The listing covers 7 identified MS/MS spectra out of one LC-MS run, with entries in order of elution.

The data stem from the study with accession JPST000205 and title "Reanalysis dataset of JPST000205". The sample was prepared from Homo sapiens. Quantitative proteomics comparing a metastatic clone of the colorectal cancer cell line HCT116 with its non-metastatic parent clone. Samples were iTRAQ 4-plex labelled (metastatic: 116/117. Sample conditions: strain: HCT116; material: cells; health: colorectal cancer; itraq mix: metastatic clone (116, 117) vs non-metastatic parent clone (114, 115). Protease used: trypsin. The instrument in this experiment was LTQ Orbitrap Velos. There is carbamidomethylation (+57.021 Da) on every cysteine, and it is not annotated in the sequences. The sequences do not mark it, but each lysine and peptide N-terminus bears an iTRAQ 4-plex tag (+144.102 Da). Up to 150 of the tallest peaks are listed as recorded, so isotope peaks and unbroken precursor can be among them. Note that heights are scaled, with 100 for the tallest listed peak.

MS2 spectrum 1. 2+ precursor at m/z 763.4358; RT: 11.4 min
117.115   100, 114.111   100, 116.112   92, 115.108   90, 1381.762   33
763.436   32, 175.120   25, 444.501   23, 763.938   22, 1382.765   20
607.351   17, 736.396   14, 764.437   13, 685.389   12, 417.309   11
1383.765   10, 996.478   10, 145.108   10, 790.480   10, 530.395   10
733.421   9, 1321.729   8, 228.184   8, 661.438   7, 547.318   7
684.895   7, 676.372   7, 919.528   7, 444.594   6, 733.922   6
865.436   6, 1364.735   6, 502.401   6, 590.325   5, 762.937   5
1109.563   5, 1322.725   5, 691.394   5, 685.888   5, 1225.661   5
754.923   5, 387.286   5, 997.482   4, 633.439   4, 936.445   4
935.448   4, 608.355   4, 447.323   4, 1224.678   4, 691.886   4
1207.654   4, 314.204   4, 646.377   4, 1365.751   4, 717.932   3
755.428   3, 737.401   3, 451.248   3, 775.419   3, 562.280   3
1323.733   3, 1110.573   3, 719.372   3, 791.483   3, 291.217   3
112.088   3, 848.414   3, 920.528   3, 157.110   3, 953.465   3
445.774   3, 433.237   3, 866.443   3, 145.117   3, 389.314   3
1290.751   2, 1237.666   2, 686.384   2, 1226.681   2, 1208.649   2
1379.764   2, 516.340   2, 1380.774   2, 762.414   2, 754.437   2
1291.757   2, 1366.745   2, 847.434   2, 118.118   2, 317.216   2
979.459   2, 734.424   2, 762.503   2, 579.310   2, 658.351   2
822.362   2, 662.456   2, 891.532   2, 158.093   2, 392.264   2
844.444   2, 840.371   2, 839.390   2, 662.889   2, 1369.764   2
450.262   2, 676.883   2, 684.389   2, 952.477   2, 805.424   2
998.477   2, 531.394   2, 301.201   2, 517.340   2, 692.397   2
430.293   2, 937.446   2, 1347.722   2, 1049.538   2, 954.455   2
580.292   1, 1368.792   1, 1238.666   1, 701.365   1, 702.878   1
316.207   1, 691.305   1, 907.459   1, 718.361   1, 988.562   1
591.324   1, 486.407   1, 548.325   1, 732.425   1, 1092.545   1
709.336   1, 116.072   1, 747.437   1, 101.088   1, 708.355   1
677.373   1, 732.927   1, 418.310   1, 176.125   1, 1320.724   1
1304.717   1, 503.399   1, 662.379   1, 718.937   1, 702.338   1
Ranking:
  KLMEECKR [0.99]
Theoretical neutral mass: 1524.8482 Da | Precursor error: +5.8 ppm | Share of listed intensity explained: 65%
Peak identities: 112.088 imm R-NH3, 114.111 tag reporter, 115.108 tag reporter, 116.112 tag reporter, 117.115 tag reporter, 118.118 tag reporter iso1, 157.110 y1-H2O+, 158.093 y1-NH3+, 175.120 y1+, 176.125 y1+ iso1, 389.314 a1+, 417.309 b1+, 418.310 b1+ iso1, 430.293 y2-NH3+, 447.323 y2+, 502.401 a2+, 503.399 a2+ iso1, 530.395 b2+, 531.394 b2+ iso1, 562.280 ECK internal, 590.325 y3-NH3+, 591.324 y3-NH3+ iso1, 607.351 y3+, 608.355 y3+ iso1, 633.439 a3+, 661.438 b3+, 719.372 y4-NH3+, 736.396 y4+, 737.401 y4+ iso1, 754.437 prec-H2O++, 754.923 prec-NH3++, 755.428 prec-NH3++ iso1, 763.436 prec++, 763.938 prec++ iso1, 764.437 prec++ iso2, 790.480 b4+, 791.483 b4+ iso1, 847.434 y5-H2O+, 848.414 y5-NH3+, 865.436 y5+, 866.443 y5+ iso1, 891.532 a5+, 919.528 b5+, 920.528 b5+ iso1, 979.459 y6-NH3+, 996.478 y6+, 997.482 y6+ iso1, 998.477 y6+ iso2, 1092.545 y7-NH3+, 1109.563 y7+, 1110.573 y7+ iso1

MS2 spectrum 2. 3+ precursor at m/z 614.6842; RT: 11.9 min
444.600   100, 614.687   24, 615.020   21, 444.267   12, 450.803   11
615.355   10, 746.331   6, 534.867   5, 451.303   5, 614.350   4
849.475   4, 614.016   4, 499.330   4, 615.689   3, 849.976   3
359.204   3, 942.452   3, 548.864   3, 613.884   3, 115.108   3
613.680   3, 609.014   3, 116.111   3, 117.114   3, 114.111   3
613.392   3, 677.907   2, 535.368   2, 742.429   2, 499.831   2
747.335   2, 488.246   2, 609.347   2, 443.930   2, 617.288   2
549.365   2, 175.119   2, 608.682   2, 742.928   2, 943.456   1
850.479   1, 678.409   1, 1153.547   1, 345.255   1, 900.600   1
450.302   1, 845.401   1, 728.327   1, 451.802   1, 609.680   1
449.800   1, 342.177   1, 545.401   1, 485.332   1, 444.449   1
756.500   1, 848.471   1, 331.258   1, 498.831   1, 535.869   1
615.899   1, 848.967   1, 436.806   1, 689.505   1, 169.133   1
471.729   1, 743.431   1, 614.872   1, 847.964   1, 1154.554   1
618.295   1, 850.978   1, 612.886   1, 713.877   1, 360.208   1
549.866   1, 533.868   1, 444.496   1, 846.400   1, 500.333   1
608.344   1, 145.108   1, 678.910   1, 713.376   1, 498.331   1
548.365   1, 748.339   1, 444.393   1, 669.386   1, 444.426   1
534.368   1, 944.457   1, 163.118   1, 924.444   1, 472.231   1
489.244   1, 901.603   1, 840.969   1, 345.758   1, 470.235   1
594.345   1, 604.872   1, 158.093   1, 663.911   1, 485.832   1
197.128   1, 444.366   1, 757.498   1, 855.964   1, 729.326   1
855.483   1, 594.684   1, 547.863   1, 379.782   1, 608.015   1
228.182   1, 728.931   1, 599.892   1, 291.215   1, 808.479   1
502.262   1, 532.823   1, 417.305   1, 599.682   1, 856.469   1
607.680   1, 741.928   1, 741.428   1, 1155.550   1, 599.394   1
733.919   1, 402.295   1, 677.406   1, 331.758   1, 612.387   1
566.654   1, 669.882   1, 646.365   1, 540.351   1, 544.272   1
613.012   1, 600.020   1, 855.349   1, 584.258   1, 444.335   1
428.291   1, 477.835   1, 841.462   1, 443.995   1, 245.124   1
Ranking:
  KKPNPVEEEPSR [0.99]
Theoretical neutral mass: 1841.0372 Da | Precursor error: -3.5 ppm | Share of listed intensity explained: 46%
Peak identities: 114.111 tag reporter, 115.108 tag reporter, 116.111 tag reporter, 117.114 tag reporter, 145.108 tag ion, 158.093 y1-NH3+, 175.119 y1+, 245.124 y2-NH3+, 342.177 y3-NH3+, 345.255 b2++, 345.758 b2++ iso1, 359.204 y3+, 360.208 y3+ iso1, 417.305 b1+, 450.803 b4++, 451.303 b4++ iso1, 451.802 b4++ iso2, 470.235 y4-H2O+, 471.729 y8++, 472.231 y8++ iso1, 488.246 y4+, 499.330 b5++, 499.831 b5++ iso1, 500.333 b5++ iso2, 540.351 b6-NH3++, 548.864 b6++, 549.365 b6++ iso1, 549.866 b6++ iso2, 584.258 PVEEE internal, 604.872 b7-NH3++, 608.682 prec-H2O+++, 609.014 prec-NH3+++, 609.347 prec-NH3+++ iso1, 609.680 prec-NH3+++ iso2, 614.687 prec+++, 615.020 prec+++ iso1, 615.355 prec+++ iso2, 615.689 prec+++ iso3, 617.288 y5+, 618.295 y5+ iso1, 677.907 b8++, 678.409 b8++ iso1, 678.910 b8++ iso2, 689.505 b2+, 713.376 y11++, 713.877 y11++ iso1, 728.327 y6-H2O+, 729.326 y6-H2O+ iso1, 733.919 b9-NH3++, 742.429 b9++, 742.928 b9++ iso1, 743.431 b9++ iso2, 746.331 y6+, 747.335 y6+ iso1, 748.339 y6+ iso2, 845.401 y7+, 846.400 y7+ iso1, 900.600 b4+, 901.603 b4+ iso1, 924.444 y8-H2O+, 942.452 y8+, 943.456 y8+ iso1, 944.457 y8+ iso2, 1153.547 y10+, 1154.554 y10+ iso1, 1155.550 y10+ iso2

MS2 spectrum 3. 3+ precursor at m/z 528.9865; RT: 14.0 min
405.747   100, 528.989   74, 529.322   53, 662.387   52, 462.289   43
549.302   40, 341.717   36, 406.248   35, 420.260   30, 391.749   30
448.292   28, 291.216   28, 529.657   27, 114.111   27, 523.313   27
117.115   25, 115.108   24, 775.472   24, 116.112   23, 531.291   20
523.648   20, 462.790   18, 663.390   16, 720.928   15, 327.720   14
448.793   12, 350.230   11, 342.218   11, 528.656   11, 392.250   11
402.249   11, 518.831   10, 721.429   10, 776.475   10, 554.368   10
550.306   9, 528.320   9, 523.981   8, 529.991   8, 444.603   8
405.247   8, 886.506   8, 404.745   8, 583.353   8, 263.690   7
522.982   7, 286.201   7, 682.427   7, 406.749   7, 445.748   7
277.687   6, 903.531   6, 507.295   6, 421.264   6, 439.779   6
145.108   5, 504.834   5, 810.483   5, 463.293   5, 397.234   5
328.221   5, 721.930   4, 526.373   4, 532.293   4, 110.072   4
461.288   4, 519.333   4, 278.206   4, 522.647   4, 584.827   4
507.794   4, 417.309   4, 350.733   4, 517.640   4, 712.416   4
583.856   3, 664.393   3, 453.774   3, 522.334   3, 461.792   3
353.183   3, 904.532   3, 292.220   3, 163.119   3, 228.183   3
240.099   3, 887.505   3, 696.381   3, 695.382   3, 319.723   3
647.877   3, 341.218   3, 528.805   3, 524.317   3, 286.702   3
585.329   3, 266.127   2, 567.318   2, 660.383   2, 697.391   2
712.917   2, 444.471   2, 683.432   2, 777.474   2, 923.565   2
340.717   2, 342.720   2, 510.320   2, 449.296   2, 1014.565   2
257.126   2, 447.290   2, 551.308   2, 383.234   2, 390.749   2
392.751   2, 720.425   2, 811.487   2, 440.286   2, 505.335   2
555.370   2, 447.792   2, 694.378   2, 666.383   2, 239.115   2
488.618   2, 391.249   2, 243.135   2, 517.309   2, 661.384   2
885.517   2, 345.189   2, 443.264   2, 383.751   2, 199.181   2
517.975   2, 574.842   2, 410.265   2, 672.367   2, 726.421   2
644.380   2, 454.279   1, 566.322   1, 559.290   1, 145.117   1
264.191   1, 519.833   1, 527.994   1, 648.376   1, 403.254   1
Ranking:
  KHQQLLEEK [0.99]
Theoretical neutral mass: 1583.9361 Da | Precursor error: +1.0 ppm | Share of listed intensity explained: 74%
Peak identities: 110.072 imm H, 114.111 tag reporter, 115.108 tag reporter, 116.112 tag reporter, 117.115 tag reporter, 243.135 LE internal, 257.126 QQ internal, 266.127 HQ internal, 277.687 b2++, 291.216 y1+, 292.220 y1+ iso1, 341.717 b3++, 342.218 b3++ iso1, 342.720 b3++ iso2, 397.234 b4-NH3++, 402.249 y2-H2O+, 403.254 y2-H2O+ iso1, 405.747 b4++, 406.248 b4++ iso1, 406.749 b4++ iso2, 417.309 b1+, 420.260 y2+, 421.264 y2+ iso1, 443.264 y6-H2O++, 453.774 b5-NH3++, 454.279 b5-NH3++ iso1, 462.289 b5++, 462.790 b5++ iso1, 463.293 b5++ iso2, 507.295 y7-H2O++, 507.794 y7-H2O++ iso1, 510.320 b6-NH3++, 518.831 b6++, 519.333 b6++ iso1, 519.833 b6++ iso2, 522.982 prec-H2O+++, 523.313 prec-NH3+++, 523.648 prec-NH3+++ iso1, 523.981 prec-NH3+++ iso2, 524.317 prec-NH3+++ iso3, 526.373 a2+, 528.989 prec+++, 529.322 prec+++ iso1, 529.657 prec+++ iso2, 529.991 prec+++ iso3, 531.291 y3-H2O+, 532.293 y3-H2O+ iso1, 549.302 y3+, 550.306 y3+ iso1, 551.308 y3+ iso2, 554.368 b2+, 555.370 b2+ iso1, 574.842 b7-NH3++, 583.353 b7++, 583.856 b7++ iso1, 584.827 y8++, 585.329 y8++ iso1, 644.380 y4-H2O+, 647.877 b8++, 648.376 b8++ iso1, 662.387 y4+, 663.390 y4+ iso1, 664.393 y4+ iso2, 682.427 b3+, 683.432 b3+ iso1, 775.472 y5+, 776.475 y5+ iso1, 777.474 y5+ iso2, 810.483 b4+, 811.487 b4+ iso1, 885.517 y6-H2O+, 886.506 y6-NH3+, 887.505 y6-NH3+ iso1, 903.531 y6+, 904.532 y6+ iso1, 923.565 b5+, 1014.565 y7-NH3+

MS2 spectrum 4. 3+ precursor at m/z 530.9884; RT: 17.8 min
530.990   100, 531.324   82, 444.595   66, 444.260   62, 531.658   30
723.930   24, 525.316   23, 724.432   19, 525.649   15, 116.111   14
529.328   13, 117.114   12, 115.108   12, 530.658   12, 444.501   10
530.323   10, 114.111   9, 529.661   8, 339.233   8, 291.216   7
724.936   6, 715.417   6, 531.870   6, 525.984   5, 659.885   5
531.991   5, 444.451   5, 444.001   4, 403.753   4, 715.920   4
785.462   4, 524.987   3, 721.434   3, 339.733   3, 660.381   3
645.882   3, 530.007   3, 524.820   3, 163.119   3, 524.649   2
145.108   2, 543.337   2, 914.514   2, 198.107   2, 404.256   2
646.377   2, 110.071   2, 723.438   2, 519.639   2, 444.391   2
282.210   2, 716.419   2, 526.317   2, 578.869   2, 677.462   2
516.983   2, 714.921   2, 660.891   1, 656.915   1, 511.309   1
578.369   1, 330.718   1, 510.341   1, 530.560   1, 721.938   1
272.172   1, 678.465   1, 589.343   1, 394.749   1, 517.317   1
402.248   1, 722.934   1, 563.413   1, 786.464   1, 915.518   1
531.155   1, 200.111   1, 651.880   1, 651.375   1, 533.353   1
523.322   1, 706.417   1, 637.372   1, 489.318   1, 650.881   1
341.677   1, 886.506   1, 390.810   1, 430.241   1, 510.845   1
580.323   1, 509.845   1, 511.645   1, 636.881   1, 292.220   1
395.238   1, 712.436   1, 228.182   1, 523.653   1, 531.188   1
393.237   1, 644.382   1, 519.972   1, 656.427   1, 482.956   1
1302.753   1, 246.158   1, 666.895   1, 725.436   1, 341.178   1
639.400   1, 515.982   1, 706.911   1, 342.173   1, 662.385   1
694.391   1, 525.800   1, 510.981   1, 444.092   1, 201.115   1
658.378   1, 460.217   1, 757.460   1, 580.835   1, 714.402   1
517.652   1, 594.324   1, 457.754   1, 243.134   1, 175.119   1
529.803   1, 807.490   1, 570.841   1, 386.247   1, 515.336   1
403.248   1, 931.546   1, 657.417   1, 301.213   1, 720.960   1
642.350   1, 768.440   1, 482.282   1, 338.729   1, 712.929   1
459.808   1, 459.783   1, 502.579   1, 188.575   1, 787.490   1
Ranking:
  RIEIEENKK [0.99]
Theoretical neutral mass: 1589.9466 Da | Precursor error: -2.0 ppm | Share of listed intensity explained: 51%
Peak identities: 114.111 tag reporter, 115.108 tag reporter, 116.111 tag reporter, 117.114 tag reporter, 272.172 b3++, 282.210 y2++, 291.216 y1+, 292.220 y1+ iso1, 301.213 b1+, 330.718 y3-NH3++, 339.233 y3++, 339.733 y3++ iso1, 393.237 b5++, 394.749 y4-H2O++, 395.238 y4-NH3++, 403.753 y4++, 404.256 y4++ iso1, 457.754 b6++, 515.336 a3+, 524.820 y6++, 524.987 prec-H2O+++, 525.316 prec-NH3+++, 525.649 prec-NH3+++ iso1, 525.984 prec-NH3+++ iso2, 526.317 prec-NH3+++ iso3, 530.990 prec+++, 531.324 prec+++ iso1, 531.658 prec+++ iso2, 531.991 prec+++ iso3, 543.337 b3+, 563.413 y2+, 580.323 y7-H2O++, 580.835 y7-NH3++, 589.343 y7++, 636.881 y8-H2O++, 637.372 y8-NH3++, 639.400 b4-NH3+, 645.882 y8++, 650.881 b8++, 656.427 b4+, 677.462 y3+, 678.465 y3+ iso1, 768.440 b5-NH3+, 785.462 b5+, 786.464 b5+ iso1, 914.514 b6+, 915.518 b6+ iso1

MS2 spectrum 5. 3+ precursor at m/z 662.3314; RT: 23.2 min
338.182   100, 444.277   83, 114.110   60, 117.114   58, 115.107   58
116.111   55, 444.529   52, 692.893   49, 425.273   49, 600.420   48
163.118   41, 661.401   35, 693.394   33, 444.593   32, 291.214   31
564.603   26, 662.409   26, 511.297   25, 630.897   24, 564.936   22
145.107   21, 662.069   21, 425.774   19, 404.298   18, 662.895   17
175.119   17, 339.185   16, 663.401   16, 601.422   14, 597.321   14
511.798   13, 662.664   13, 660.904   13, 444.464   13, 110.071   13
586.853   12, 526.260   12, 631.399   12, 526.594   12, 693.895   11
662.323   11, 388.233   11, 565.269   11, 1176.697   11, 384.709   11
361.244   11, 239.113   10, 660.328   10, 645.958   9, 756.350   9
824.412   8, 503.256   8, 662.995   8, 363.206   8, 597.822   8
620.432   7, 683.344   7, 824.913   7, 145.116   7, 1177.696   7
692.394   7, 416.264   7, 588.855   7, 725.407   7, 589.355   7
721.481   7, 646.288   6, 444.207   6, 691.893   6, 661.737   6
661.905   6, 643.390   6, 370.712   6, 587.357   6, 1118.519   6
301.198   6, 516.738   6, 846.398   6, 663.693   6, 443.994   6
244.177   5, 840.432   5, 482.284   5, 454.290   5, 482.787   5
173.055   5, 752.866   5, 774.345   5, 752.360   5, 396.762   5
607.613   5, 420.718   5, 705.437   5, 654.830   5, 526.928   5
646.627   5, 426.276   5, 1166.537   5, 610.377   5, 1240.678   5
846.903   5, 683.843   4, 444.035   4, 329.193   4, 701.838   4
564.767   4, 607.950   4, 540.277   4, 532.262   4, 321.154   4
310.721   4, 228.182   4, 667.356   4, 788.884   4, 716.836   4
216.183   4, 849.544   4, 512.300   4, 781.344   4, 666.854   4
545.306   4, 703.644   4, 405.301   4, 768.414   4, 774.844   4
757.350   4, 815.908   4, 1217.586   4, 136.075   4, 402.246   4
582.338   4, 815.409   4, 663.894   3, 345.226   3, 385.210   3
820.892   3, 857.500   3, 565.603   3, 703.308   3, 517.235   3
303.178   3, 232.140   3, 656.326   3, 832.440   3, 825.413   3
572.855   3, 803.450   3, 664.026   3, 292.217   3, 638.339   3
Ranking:
  VTHTGQVYDDKDYR [0.99]
Theoretical neutral mass: 1983.9894 Da | Precursor error: -8.6 ppm | Share of listed intensity explained: 29%
Peak identities: 110.071 imm H, 114.110 tag reporter, 115.107 tag reporter, 116.111 tag reporter, 117.114 tag reporter, 136.075 imm Y, 175.119 y1+, 216.183 a1+, 244.177 b1+, 321.154 y2-NH3+, 338.182 y2+, 339.185 y2+ iso1, 345.226 b2+, 363.206 y4++, 384.709 b6++, 385.210 b6++ iso1, 420.718 y5++, 454.290 a3+, 482.284 b3+, 503.256 DDK internal, 656.326 prec-H2O+++, 701.838 y10++, 725.407 y4+, 752.360 y11++, 752.866 y11++ iso1, 768.414 b6+, 815.409 b12-H2O++, 815.908 b12-H2O++ iso1, 820.892 y12++, 824.412 b12++, 824.913 b12++ iso1, 825.413 b12++ iso2, 840.432 y5+, 1118.519 y7+, 1217.586 y8+

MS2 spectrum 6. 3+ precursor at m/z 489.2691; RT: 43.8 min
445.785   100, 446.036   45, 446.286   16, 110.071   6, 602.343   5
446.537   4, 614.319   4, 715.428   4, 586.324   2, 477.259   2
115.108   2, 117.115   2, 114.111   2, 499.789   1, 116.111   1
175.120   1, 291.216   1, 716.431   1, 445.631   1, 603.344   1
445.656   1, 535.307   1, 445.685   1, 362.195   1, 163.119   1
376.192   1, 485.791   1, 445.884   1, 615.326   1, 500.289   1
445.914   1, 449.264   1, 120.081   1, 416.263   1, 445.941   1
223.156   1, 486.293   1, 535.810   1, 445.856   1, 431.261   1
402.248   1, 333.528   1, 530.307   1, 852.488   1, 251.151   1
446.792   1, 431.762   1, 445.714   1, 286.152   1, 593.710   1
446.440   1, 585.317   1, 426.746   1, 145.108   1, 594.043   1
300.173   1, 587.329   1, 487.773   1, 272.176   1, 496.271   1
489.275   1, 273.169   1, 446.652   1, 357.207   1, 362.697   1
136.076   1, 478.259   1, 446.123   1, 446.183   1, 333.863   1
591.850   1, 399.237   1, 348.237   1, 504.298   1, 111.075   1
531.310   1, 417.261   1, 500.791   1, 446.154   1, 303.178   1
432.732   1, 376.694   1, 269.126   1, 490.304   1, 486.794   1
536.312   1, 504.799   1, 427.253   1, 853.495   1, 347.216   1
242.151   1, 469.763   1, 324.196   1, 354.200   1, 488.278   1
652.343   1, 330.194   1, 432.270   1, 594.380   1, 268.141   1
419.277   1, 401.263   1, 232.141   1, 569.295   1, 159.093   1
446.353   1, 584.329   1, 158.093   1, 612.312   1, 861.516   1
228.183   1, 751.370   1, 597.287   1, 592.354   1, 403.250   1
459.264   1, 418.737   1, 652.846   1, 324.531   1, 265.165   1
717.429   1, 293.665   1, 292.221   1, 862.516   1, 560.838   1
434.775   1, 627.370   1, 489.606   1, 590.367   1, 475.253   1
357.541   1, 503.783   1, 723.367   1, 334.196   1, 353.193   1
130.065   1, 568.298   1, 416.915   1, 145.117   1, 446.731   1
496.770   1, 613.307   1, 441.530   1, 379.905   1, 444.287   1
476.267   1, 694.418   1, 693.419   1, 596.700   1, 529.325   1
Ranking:
  QGFHHLWLQR [0.90]
Theoretical neutral mass: 1464.7860 Da | Precursor error: -0.4 ppm | Share of listed intensity explained: 17%
Peak identities: 110.071 imm H, 111.075 imm H iso1, 114.111 tag reporter, 115.108 tag reporter, 116.111 tag reporter, 117.115 tag reporter, 120.081 imm F, 158.093 y1-NH3+, 159.093 imm W, 175.120 y1+, 273.169 b1+, 286.152 y2-NH3+, 303.178 y2+, 330.194 b2+, 376.192 b5++, 376.694 b5++ iso1, 399.237 y3-NH3+, 416.263 y3+, 426.746 y6++, 432.732 b6++, 449.264 a3+, 477.259 b3+, 478.259 b3+ iso1, 584.329 y4-H2O+, 585.317 y4-NH3+, 586.324 a4+, 587.329 a4+ iso1, 597.287 b4-NH3+, 602.343 y4+, 603.344 y4+ iso1, 614.319 b4+, 615.326 b4+ iso1, 715.428 y5+, 716.431 y5+ iso1, 717.429 y5+ iso2, 852.488 y6+, 853.495 y6+ iso1

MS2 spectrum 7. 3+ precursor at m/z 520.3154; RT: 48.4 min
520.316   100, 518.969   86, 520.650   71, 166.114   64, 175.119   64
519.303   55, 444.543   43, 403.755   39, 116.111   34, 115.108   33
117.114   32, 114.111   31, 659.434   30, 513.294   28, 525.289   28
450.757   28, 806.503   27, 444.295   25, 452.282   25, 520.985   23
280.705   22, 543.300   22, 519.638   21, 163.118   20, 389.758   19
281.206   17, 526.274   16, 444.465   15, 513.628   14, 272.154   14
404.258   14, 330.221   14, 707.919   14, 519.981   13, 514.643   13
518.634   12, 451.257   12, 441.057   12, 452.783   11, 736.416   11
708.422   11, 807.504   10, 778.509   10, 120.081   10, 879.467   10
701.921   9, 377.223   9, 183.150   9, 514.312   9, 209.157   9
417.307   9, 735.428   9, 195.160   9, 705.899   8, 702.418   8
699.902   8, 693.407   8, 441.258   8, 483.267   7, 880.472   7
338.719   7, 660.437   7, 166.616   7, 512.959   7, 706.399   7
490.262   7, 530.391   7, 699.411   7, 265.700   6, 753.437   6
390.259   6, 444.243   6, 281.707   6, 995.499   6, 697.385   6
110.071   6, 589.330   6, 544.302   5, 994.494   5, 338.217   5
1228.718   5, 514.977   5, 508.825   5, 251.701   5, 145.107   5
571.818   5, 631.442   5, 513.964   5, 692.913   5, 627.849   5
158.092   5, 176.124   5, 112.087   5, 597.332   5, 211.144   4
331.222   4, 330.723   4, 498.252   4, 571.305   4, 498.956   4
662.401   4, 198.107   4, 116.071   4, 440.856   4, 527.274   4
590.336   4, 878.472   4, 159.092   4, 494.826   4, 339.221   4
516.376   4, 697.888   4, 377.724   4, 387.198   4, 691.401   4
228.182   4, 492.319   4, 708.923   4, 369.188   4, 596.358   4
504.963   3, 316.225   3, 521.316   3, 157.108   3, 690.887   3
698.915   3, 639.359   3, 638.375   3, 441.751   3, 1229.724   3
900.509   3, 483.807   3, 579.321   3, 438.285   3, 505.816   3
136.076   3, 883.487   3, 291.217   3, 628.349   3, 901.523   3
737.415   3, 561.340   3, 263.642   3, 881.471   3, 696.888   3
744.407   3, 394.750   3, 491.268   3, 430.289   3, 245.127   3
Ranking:
  KIEFPLPDRR [0.99]
Theoretical neutral mass: 1557.9235 Da | Precursor error: +0.6 ppm | Share of listed intensity explained: 57%
Peak identities: 112.087 imm R-NH3, 114.111 tag reporter, 115.108 tag reporter, 116.111 tag reporter, 117.114 tag reporter, 120.081 imm F, 157.108 y1-H2O+, 158.092 y1-NH3+, 166.114 y2++, 166.616 y2++ iso1, 175.119 y1+, 176.124 y1+ iso1, 183.150 PL-CO internal, 209.157 b1++, 211.144 PL internal, 245.127 FP internal, 263.642 y4-NH3++, 265.700 b2++, 272.154 y4++, 330.221 b3++, 330.723 b3++ iso1, 369.188 PDR internal, 377.223 y6++, 377.724 y6++ iso1, 394.750 b4-H2O++, 403.755 b4++, 404.258 b4++ iso1, 417.307 b1+, 441.751 y7-H2O++, 450.757 y7++, 451.257 y7++ iso1, 452.282 b5++, 452.783 b5++ iso1, 508.825 b6++, 514.312 prec-H2O+++, 514.643 prec-NH3+++, 514.977 prec-NH3+++ iso1, 520.316 prec+++, 520.650 prec+++ iso1, 520.985 prec+++ iso2, 521.316 prec+++ iso3, 525.289 y4-H2O+, 526.274 y4-NH3+, 527.274 y4-NH3+ iso1, 530.391 b2+, 543.300 y4+, 544.302 y4+ iso1, 571.818 y9++, 631.442 a3+, 638.375 y5-H2O+, 639.359 y5-NH3+, 659.434 b3+, 660.437 b3+ iso1, 692.913 b9++, 735.428 y6-H2O+, 736.416 y6-NH3+, 737.415 y6-NH3+ iso1, 753.437 y6+, 778.509 a4+, 806.503 b4+, 807.504 b4+ iso1, 883.487 y7-NH3+, 900.509 y7+, 1228.718 b8+, 1229.724 b8+ iso1